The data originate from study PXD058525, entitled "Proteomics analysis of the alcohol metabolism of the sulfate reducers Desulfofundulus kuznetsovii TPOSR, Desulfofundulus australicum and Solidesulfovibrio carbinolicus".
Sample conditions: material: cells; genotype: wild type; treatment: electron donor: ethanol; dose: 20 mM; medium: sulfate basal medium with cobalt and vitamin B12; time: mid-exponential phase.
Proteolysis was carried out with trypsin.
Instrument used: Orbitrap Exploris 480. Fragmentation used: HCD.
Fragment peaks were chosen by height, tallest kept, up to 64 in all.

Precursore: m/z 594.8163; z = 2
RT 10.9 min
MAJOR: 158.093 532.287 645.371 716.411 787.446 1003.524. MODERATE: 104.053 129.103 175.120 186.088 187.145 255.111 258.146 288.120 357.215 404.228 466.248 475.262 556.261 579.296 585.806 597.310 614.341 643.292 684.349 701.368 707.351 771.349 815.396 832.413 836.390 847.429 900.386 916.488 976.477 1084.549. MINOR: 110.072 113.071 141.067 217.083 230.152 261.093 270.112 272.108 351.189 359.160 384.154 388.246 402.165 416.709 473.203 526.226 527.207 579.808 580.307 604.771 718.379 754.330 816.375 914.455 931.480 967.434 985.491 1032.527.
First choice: SGIVMSPEGRR - near certain, 99%
Theoretical neutral mass: 1187.6081 Da | Bonds covered: 6 of 10 | Protein: ABC transporter ATP-binding protein (C3Y92_17480, A0A4P6HNV0) | Position in protein: 76-86
Peak identities: [(104.053, "immonium M"), (158.093, "y1-NH3"), (175.120, "y1"), (230.152, "a3"), (258.146, "b3"), (351.189, "y6(2+)"), (357.215, "b4"), (388.246, "y3"), (416.709, "y7(2+)"), (466.248, "y8(2+)"), (585.806, "precursor-H2O(2+)"), (597.310, "y5-NH3"), (614.341, "y5"), (684.349, "y6-NH3"), (701.368, "y6"), (815.396, "y7-NH3"), (832.413, "y7"), (914.455, "y8-NH3"), (931.480, "y8"), (1084.549, "y10-NH3")]